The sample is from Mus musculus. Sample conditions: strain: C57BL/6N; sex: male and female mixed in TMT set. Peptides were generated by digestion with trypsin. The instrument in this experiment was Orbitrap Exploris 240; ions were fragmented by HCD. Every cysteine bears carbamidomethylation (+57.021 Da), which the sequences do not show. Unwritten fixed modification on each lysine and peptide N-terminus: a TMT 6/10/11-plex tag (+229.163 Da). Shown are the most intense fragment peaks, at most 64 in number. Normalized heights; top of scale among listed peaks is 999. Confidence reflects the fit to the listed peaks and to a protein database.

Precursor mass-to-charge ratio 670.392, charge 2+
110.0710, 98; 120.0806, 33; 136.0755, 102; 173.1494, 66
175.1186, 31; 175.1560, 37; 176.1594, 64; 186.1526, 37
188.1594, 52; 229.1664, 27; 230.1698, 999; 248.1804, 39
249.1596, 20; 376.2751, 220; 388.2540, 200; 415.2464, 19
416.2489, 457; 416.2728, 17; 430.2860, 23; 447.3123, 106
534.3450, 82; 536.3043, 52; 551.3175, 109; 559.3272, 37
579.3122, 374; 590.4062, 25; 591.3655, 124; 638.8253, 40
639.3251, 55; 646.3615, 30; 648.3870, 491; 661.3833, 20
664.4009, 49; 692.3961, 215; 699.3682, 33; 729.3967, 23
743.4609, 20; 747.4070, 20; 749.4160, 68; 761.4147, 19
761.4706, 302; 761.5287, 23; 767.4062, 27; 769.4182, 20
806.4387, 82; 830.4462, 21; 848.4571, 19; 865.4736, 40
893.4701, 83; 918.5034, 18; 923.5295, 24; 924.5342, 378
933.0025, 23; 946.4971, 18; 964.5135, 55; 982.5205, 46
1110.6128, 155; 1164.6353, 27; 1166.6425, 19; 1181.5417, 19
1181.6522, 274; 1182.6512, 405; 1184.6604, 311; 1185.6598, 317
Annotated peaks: 376.2751 [y1 +K], 447.3123 [y2 +A], 534.3450 [y3 +S], 591.3655 [y4 +G], 648.3870 [y5 +G], 761.4706 [y6 +L], 924.5342 [y7 +Y], 416.2489 [b1 +W], 579.3122 [b2 +Y], 692.3961 [b3 +L], 749.4160 [b4 +G], 806.4387 [b5 +G], 893.4701 [b6 +S], 964.5135 [b7 +A], 430.2860 [y2-17], 743.4609 [y6-18], 946.4971 [b7-18], 388.2540 [a1], 551.3175 [a2], 664.4009 [a3], 865.4736 [a6], 661.3833 [p-18^2+], 136.0755 [Imm-Y], 230.1698 [cleaved tag]
Peptide matches:
* WYLGGSAK | 99%
Elemental formula: C58[13C]8H100N12[15N]2O15 | Calculated mass: 1338.7702 Da | Cleavages seen: 7 of 7 | Observed mass: 1338.769 Da | Order not fixed by the main ion series: none